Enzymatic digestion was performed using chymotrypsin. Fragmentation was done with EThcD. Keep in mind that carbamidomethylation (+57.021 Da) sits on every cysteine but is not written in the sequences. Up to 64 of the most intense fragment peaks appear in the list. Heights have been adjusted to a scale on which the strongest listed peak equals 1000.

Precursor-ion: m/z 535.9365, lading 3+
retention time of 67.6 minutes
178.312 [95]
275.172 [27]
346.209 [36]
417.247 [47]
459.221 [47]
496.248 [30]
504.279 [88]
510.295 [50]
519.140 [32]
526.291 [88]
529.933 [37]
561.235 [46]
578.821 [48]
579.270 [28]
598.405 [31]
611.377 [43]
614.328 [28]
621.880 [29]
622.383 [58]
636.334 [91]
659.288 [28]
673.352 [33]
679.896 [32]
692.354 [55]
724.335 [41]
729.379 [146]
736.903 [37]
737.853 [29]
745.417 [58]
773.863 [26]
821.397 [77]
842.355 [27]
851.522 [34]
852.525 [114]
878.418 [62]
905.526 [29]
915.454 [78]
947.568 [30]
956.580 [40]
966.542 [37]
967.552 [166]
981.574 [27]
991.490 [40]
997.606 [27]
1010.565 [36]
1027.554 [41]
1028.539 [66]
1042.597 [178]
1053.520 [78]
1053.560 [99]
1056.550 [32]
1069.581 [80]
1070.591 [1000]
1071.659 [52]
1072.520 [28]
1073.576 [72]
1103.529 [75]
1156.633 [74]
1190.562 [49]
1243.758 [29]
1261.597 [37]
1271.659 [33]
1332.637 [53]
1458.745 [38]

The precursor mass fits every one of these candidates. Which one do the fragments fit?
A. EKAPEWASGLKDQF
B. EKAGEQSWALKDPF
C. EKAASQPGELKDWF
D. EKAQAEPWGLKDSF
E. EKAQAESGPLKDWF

C, sequence EKAASQPGELKDWF. In terms of matched b, y, c and z ions, the counts are 5 for A, 5 for B, 20 for C, 6 for D and 13 for E.

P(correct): 0.99
Peak labels: {"275.172": "c(2)", "346.209": "c(3)", "417.247": "c(4)", "496.248": "y(8)++", "504.279": "c(5)", "529.933": "precursor-H2O+++", "578.821": "c(11)++", "579.270": "z(4)", "636.334": "c(12)++", "692.354": "z(5)", "821.397": "z(6)", "878.418": "z(7)", "915.454": "c(9)", "991.490": "y(8)", "1028.539": "c(10)", "1103.529": "z(9)", "1156.633": "c(11)", "1190.562": "z(10)", "1261.597": "z(11)", "1271.659": "c(12)", "1332.637": "z(12)", "1458.745": "y(13)-H2O"}